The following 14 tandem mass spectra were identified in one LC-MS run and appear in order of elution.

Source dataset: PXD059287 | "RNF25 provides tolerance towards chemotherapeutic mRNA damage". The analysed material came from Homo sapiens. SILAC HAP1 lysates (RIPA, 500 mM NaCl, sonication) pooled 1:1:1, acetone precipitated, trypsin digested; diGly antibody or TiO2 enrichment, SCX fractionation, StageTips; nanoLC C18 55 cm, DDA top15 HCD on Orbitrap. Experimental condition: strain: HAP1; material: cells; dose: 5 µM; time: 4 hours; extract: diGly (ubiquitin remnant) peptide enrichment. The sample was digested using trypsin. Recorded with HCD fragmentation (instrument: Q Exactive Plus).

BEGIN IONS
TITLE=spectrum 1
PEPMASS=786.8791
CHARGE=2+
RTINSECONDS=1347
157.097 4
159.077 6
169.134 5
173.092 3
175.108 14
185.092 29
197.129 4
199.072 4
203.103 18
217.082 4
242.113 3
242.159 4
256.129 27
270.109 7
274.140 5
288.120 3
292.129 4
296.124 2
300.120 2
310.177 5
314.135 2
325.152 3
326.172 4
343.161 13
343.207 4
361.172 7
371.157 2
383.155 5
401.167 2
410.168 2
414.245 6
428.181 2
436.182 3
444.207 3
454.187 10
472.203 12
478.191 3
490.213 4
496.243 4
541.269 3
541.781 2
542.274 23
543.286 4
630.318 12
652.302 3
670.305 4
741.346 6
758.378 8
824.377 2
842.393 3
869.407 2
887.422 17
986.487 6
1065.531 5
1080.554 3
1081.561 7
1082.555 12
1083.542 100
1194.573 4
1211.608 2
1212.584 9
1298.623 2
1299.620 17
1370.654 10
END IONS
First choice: TTASEPVEQSEATSK[+8.0142] (0.99)
Modified residues: a heavy SILAC label on K15
Error: +1.9 ppm
Matched intensity: 82%
Bonds covered: 12 of 14
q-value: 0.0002
Residues the ladder does not order: S14-K15
Ions assigned:
y2 242.159
y3 343.207
y4 414.245
y5 543.286
y6 630.318
y7 758.378
y8 887.422
y9 986.487
y10 1083.542
y10^2 542.274
y11 1212.584
y12 1299.620
y13 1370.654
b2 203.103
b3 274.140
b4 361.172
b5 490.213
y7-17 741.346
y8-18 869.407
y10-18 1065.531
y11-18 1194.573
b2-18 185.092
b3-18 256.129
b4-18 343.161
b5-18 472.203
a2 175.108
internal-AS 159.077
internal-PV-28 169.134
internal-TA 173.092
internal-PV 197.129
internal-SE-18 199.072
internal-SE 217.082
internal-ASE-18 270.109
internal-ASE 288.120
internal-SEP-18 296.124
internal-SEP 314.135
internal-EPV 326.172
internal-VEQS 444.207
internal-PVEQSE 670.305

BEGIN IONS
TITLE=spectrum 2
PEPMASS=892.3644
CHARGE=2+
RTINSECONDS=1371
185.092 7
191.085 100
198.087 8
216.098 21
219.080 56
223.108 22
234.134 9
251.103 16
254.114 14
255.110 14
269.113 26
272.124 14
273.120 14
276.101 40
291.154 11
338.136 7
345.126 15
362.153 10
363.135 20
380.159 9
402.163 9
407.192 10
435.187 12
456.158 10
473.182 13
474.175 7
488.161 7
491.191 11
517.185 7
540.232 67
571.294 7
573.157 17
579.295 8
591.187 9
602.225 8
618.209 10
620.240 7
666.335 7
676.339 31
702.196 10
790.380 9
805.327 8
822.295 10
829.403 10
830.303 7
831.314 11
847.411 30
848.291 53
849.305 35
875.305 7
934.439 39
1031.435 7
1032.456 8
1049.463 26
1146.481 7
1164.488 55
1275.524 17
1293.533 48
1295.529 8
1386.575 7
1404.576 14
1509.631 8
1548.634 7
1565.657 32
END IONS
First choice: SMGSQEDDSGNK[+8.0142]PSSYS (0.99)
Modified residues: a heavy SILAC label on K12
Error: +2.7 ppm
Matched intensity: 73%
Bonds covered: 12 of 16
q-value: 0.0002
Residues the ladder does not order: S1-M2, P13-S15, Y16-S17
Ions assigned:
y2 269.113
y5 540.232
y6 676.339
y7 790.380
y8 847.411
y9 934.439
y10 1049.463
y11 1164.488
y12 1293.533
y15 1565.657
b2 219.080
b3 276.101
b4 363.135
b5 491.191
b6 620.240
y2-18 251.103
y3-18 338.136
y8-18 829.403
y10-18 1031.435
y11-18 1146.481
y12-18 1275.524
y13-17 1404.576
y15-17 1548.634
b4-18 345.126
b5-18 473.182
b6-18 602.225
b16-17^2 831.314
a2 191.085
internal-PS 185.092
internal-SQ-18 198.087
internal-SQ 216.098
internal-PSS-18 254.114
internal-GSQ-18 255.110
internal-PSS 272.124
internal-GSQ 273.120
internal-GSQE 402.163
internal-PSSY 435.187
internal-QEDD 488.161

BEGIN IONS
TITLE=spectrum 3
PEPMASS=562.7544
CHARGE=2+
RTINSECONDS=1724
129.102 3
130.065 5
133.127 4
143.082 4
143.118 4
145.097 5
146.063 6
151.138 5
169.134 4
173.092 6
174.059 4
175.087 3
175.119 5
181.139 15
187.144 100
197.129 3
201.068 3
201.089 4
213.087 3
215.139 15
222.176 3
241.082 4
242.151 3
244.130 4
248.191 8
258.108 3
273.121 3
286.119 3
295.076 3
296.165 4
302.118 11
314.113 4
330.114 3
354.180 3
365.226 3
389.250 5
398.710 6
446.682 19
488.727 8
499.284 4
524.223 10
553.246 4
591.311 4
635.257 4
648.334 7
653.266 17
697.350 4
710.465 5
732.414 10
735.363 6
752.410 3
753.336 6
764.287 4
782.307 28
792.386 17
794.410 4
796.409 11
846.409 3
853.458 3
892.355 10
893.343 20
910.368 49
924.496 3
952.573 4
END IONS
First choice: TLQEEC[+125.0477]DR[+6.0201] (0.90)
Ions assigned:
y1 181.139
y2 296.165
y3 524.223
y4 653.266
y5 782.307
y6 910.368
b2 215.139
y4-18 635.257
y6-18 892.355
y6-17 893.343
y6-18^2 446.682
b2-18 197.129
a2 187.144
internal-LQ 242.151
internal-QE 258.108

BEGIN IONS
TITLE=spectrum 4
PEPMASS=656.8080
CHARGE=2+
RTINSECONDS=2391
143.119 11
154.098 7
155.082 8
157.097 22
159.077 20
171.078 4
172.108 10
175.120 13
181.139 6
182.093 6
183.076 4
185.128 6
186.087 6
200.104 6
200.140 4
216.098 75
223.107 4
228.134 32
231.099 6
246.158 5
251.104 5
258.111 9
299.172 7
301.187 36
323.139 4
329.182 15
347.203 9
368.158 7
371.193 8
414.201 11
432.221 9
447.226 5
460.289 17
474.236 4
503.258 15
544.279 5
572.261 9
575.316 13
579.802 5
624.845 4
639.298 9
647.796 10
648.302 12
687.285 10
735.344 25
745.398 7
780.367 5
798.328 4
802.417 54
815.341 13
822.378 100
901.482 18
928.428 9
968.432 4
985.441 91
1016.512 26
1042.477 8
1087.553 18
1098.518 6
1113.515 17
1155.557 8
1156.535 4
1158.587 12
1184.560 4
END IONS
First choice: QAANLQDC[+125.0477]YR[+6.0201] (0.90)
Ions assigned:
y1 181.139
y3 572.261
y4 687.285
y5 815.341
y6 928.428
y7 1042.477
y8 1113.515
y9 1184.560
b2 200.104
y5-17 798.328
b2-18 182.093
b2-17 183.076
b4-17 368.158
a2 172.108
precursor-18^2 647.796
precursor-17^2 648.302

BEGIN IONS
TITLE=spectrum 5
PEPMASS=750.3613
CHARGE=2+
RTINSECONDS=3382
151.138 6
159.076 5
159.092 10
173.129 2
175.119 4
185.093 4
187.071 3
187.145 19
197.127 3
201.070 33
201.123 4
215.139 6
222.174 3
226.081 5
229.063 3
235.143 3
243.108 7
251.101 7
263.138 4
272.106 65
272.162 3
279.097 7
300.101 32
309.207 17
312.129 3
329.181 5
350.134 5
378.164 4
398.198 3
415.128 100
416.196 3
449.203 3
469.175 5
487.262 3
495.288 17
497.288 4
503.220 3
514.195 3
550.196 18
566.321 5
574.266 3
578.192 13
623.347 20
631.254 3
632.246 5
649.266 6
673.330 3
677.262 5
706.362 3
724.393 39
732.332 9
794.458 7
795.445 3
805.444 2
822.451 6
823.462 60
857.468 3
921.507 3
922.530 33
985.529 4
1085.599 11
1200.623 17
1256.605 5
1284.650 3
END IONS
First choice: C[+125.0477]ADYVVTGAWSAK[+4.0251] (0.90)
Ions assigned:
y1 151.138
y2 222.174
y3 309.207
y4 495.288
y5 566.321
y6 623.347
y7 724.393
y8 823.462
y9 922.530
y10 1085.599
y11 1200.623
b2 300.101
b3 415.128
b4 578.192
b5 677.262
y8-18 805.444
a1 201.070
a2 272.106
a4 550.196
a5 649.266
internal-TG 159.076
internal-VT-28 173.129
internal-AD 187.071
internal-VT 201.123
internal-YV-28 235.143
internal-DY-28 251.101
internal-YV 263.138
internal-DY 279.097
internal-VTGA 329.181
internal-ADY 350.134
internal-DYV 378.164
internal-TGAW 416.196
internal-ADYV 449.203
imm W 159.092

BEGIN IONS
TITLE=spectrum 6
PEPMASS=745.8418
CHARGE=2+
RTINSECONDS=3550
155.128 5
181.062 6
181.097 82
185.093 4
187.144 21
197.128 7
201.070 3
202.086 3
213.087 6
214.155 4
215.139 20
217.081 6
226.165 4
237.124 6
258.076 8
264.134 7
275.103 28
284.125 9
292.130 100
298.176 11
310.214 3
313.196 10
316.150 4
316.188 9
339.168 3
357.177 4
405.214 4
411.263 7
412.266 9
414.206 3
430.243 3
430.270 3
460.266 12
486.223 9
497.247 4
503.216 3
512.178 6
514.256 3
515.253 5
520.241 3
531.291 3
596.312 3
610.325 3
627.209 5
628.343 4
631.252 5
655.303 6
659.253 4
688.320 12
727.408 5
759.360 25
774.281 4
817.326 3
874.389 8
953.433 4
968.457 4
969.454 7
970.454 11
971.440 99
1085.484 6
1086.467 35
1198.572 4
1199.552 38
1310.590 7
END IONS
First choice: YQIDPDAC[+125.0477]FSAK[+8.0142] (0.90)
Ions assigned:
y1 155.128
y2 226.165
y3 313.196
y4 460.266
y5 688.320
y6 759.360
y7 874.389
y8 971.440
y8^2 486.223
y9 1086.467
y10 1199.552
b2 292.130
b3 405.214
b4 520.241
y8-18 953.433
y11-17 1310.590
y11-18^2 655.303
b2-17 275.103
b4-17 503.216
a2 264.134
internal-DP-28 185.093
internal-DP 213.087
internal-PDA 284.125
internal-QID 357.177
internal-PDAC[+125.0477] 512.178
internal-PDAC[+125.0477]F 659.253

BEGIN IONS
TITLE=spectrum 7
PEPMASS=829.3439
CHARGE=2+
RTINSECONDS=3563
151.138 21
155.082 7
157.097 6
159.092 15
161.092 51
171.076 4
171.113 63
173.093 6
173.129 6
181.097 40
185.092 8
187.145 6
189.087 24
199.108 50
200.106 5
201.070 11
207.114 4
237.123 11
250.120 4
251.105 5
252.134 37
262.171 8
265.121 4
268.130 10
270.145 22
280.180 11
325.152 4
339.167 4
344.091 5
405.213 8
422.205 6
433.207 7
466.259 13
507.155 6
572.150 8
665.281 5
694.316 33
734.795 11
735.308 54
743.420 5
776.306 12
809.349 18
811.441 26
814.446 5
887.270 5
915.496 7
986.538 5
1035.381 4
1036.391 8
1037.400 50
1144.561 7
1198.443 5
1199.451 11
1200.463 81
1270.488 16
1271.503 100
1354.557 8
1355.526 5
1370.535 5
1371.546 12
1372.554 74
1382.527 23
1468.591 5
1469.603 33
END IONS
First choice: TSPTAYC[+125.0477]DC[+125.0477]WEK[+4.0251] (0.90)
Ions assigned:
y1 151.138
y2 280.180
y3 466.259
y4 694.316
y5 809.349
y6 1037.400
y7 1200.463
y8 1271.503
y9 1372.554
y10 1469.603
y10^2 735.308
b2 189.087
y2-18 262.171
y9-17 1355.526
b2-18 171.076
b3-18 268.130
a2 161.092
internal-TA-18 155.082
internal-SP-28 157.097
internal-PT-28 171.113
internal-TA 173.093
internal-PT-18 181.097
internal-SP 185.092
internal-PT 199.108
internal-PTA-18 252.134
internal-PTA 270.145
internal-C[+125.0477]D 344.091
internal-PTAY 433.207
internal-YC[+125.0477]D 507.155
internal-C[+125.0477]DC[+125.0477] 572.150
imm W 159.092

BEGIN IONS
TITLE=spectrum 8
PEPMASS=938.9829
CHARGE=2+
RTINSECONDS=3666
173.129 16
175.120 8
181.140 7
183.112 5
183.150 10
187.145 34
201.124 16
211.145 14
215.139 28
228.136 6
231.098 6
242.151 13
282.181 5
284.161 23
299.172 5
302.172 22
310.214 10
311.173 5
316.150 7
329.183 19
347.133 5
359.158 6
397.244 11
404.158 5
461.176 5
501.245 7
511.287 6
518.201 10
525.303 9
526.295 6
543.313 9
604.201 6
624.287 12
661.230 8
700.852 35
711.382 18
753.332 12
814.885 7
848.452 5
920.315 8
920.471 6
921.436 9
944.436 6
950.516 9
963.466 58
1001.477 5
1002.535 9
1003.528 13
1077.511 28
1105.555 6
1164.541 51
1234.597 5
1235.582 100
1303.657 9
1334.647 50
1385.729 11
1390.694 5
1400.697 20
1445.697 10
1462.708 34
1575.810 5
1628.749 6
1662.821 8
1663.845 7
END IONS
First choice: TLSLQVASNPIEC[+125.0477]SQR[+6.0201] (0.90)
Ions assigned:
y1 181.140
y4 624.287
y5 753.332
y7 963.466
y8 1077.511
y9 1164.541
y10 1235.582
y11 1334.647
y12 1462.708
y14 1662.821
b2 215.139
b3 302.172
b5 543.313
b3-18 284.161
b4-18 397.244
b5-18 525.303
a2 187.145
internal-LS-28 173.129
internal-LS-18 183.112
internal-PI-28 183.150
internal-LS 201.124
internal-PI 211.145
internal-QV 228.136
internal-LQ 242.151
internal-QVA 299.172
internal-SLQ-18 311.173
internal-SLQ 329.183

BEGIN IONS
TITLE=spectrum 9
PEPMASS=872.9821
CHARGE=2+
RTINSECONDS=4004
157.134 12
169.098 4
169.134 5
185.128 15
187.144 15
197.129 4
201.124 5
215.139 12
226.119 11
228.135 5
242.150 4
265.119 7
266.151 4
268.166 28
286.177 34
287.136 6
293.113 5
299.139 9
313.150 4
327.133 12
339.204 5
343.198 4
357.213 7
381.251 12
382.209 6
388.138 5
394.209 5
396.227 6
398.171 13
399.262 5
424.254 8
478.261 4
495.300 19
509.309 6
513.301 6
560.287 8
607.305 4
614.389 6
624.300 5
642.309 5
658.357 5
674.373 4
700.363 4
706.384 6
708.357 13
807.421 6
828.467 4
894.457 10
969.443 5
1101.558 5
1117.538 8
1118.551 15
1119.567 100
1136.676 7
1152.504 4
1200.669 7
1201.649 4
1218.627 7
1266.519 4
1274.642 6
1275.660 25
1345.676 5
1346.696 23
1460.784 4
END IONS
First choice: AITIAGVPQSVTEC[+125.0477]VK[+4.0251] (0.90)
Ions assigned:
y3 478.261
y4 607.305
y5 708.357
y6 807.421
y7 894.457
y9 1119.567
y9^2 560.287
y10 1218.627
y11 1275.660
y12 1346.696
b2 185.128
b3 286.177
b4 399.262
y9-18 1101.558
b3-18 268.166
b4-18 381.251
b6-18 509.309
a2 157.134
internal-VP-28 169.134
internal-IT-28 187.144
internal-VP 197.129
internal-VT 201.124
internal-IT 215.139
internal-PQ 226.119
internal-AGV 228.135
internal-IAG 242.150
internal-PQS 313.150
internal-TIAG 343.198
internal-GVPQ 382.209
internal-PQSVTE 642.309

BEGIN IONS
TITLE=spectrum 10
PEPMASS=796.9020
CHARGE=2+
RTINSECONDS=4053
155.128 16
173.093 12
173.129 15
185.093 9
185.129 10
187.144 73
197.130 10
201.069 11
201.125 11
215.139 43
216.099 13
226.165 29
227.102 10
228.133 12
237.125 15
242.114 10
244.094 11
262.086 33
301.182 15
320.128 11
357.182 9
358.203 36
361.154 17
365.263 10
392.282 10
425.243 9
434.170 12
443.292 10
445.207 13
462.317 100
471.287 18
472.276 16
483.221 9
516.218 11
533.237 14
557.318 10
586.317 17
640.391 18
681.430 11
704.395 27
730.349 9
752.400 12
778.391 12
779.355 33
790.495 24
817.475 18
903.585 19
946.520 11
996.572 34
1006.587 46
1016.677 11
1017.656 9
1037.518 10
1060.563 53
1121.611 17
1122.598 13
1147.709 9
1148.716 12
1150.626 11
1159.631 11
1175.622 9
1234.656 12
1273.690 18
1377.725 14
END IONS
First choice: TSMNVNEIFM[+15.9949]AIAK[+8.0142] (0.99)
Modified residues: oxidation on M10 and a heavy SILAC label on K14
Error: +4.1 ppm
Matched intensity: 22%
Bonds covered: 9 of 13
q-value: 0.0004
Residues the ladder does not order: T1-M3, M10-I12
Ions assigned:
y1 155.128
y2 226.165
y5 557.318
y6 704.395
y7 817.475
y8 946.520
y9 1060.563
y10 1159.631
y11 1273.690
b3 320.128
b4 434.170
b5 533.237
y6-64 640.391
b5-17 516.218

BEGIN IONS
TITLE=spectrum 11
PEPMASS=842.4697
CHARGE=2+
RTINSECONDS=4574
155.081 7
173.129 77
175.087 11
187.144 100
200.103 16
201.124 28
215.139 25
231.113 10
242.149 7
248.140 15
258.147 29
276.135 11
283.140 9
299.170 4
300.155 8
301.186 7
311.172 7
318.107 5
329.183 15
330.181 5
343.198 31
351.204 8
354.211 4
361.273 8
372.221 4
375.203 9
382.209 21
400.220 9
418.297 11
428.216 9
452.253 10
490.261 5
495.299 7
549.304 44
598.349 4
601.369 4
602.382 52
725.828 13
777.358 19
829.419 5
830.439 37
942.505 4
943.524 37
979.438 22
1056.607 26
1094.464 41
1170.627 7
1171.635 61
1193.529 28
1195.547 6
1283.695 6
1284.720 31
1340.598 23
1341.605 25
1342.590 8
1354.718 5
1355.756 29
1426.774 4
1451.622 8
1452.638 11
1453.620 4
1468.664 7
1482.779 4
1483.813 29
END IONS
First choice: TVGAALDILC[+125.0477]PSGPIK[+4.0251] (0.90)
Ions assigned:
y3 361.273
y4 418.297
y6 602.382
y7 830.439
y8 943.524
y9 1056.607
y10 1171.635
y11 1284.720
y12 1355.756
y14 1483.813
b2 201.124
b3 258.147
b4 329.183
b5 400.220
b4-18 311.172
b5-18 382.209
a2 173.129
a4 301.186
internal-GP 155.081
internal-GAA 200.103
internal-VGAA 299.170
internal-ALD 300.155
internal-PSGPI 452.253

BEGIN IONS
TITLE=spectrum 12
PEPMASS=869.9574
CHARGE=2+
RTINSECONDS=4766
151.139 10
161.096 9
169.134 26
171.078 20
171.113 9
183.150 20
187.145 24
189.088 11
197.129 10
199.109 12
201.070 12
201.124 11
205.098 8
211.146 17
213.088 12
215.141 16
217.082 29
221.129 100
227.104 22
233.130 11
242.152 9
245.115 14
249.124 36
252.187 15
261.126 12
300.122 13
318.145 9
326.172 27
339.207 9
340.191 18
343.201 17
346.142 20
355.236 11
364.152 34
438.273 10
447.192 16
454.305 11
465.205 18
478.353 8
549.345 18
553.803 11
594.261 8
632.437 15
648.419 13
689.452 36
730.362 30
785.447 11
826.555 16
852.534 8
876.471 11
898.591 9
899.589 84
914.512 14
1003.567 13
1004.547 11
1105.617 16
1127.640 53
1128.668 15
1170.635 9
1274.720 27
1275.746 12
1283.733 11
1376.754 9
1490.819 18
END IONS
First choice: TFDTFC[+125.0477]PLGPALVTK[+4.0251] (0.90)
Ions assigned:
y1 151.139
y2 252.187
y6 632.437
y7 689.452
y9 899.589
y10 1127.640
y11 1274.720
b2 249.124
b3 364.152
b4 465.205
b3-18 346.142
b4-18 447.192
b5-18 594.261
a2 221.129
internal-LG 171.113
internal-PL-28 183.150
internal-DT-28 189.088
internal-VT 201.124
internal-PL 211.146
internal-DT 217.082
internal-LGPA 339.207
internal-PLGPAL 549.345

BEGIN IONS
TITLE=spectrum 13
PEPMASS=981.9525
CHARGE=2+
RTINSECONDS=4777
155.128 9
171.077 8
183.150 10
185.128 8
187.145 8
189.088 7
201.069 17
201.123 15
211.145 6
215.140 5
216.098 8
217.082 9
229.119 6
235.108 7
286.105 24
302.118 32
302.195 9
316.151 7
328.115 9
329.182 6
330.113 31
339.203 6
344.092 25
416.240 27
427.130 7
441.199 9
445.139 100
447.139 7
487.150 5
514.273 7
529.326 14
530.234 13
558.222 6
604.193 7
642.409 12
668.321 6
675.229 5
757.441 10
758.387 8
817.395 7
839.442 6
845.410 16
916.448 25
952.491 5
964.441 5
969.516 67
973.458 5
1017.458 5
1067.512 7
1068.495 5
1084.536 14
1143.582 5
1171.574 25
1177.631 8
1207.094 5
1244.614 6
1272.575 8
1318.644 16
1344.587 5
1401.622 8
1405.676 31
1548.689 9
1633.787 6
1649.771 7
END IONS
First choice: TC[+125.0477]DISFSDPDDLLNFK[+8.0142] (0.90)
Ions assigned:
y1 155.128
y2 302.195
y3 416.240
y4 529.326
y5 642.409
y6 757.441
y8 969.516
y9 1084.536
y10 1171.574
y11 1318.644
y12 1405.676
y14 1633.787
y14^2 817.395
b2 330.113
b3 445.139
b4 558.222
y8-17 952.491
y9-17 1067.512
b3-18 427.130
a2 302.118
internal-IS 201.123
internal-DI 229.119
internal-SF 235.108
internal-DIS 316.151
internal-DPD 328.115
internal-C[+125.0477]D 344.092
internal-PDDL 441.199

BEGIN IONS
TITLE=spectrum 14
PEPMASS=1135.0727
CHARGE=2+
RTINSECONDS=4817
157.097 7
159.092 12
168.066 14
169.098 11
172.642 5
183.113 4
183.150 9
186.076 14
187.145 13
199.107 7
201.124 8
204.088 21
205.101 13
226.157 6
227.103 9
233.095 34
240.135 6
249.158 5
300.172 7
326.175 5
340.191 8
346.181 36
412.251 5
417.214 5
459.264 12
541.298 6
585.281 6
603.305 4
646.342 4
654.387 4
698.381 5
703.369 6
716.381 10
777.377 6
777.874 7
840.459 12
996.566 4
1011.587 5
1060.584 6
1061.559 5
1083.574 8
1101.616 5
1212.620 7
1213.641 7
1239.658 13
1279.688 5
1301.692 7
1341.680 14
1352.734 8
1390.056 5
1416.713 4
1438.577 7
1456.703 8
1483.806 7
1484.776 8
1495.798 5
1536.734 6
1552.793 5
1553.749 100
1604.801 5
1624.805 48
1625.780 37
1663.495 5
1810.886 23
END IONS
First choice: TMILWAPDEESGVWLEQVR[+10.0083] (0.99)
Modified residues: a heavy SILAC label on R19
Error: +8.1 ppm
Matched intensity: 57%
Bonds covered: 14 of 18
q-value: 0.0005
Residues the ladder does not order: T1-M2, G12-V13, Q17-R19
Ions assigned:
y3 412.251
y4 541.298
y5 654.387
y6 840.459
y8 996.566
y9 1083.574
y10 1212.620
y11 1341.680
y12 1456.703
y13 1553.749
y13^2 777.377
y14 1624.805
y15 1810.886
b2 233.095
b3 346.181
b4 459.264
b6 716.381
y13-17 1536.734
b6-18 698.381
a2 205.101
internal-GV 157.097
internal-AP 169.098
internal-LW 300.172
imm W 159.092
y13^2 M+1 777.874